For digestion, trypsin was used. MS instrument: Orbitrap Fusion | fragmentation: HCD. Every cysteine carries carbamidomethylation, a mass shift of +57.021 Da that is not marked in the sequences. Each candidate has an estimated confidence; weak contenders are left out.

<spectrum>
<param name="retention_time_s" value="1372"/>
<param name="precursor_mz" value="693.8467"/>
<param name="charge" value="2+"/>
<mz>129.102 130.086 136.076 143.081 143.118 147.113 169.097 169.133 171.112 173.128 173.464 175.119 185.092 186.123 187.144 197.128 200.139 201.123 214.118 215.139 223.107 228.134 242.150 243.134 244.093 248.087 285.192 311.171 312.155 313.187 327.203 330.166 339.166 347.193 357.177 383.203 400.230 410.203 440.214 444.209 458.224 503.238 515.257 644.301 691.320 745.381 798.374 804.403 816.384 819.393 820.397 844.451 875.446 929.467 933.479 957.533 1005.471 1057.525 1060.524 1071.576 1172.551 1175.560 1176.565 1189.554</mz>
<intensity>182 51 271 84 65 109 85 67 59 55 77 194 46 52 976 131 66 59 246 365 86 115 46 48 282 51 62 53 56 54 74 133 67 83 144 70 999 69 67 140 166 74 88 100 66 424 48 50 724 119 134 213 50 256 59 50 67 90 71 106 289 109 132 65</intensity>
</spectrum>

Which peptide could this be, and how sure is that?
TIDQIATEDPQR
Est. probability: 0.99
Could also be: none in contention

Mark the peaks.
175.119 is y1, 187.144 is a2, 197.128 is b2-H2O, 215.139 is b2, 242.150 is internal-QI, 244.093 is internal-DQ, 312.155 is b3-H2O, 330.166 is b3, 357.177 is internal-IDQ, 383.203 is y3-NH3, 400.230 is y3, 440.214 is b4-H2O, 458.224 is b4, 515.257 is y4, 644.301 is y5, 798.374 is y7-H2O, 816.384 is y7, 929.467 is y8, 1057.525 is y9, 1172.551 is y10
Another precursor seems to contribute: AAAVNIVPNSTGAAK, charge 2, m/z 692.38; its peaks: 143.081 is b2, 147.113 is y1, 214.118 is b3, 313.187 is b4, 745.381 is y8, 844.451 is y9, 957.533 is y10, 1071.576 is y11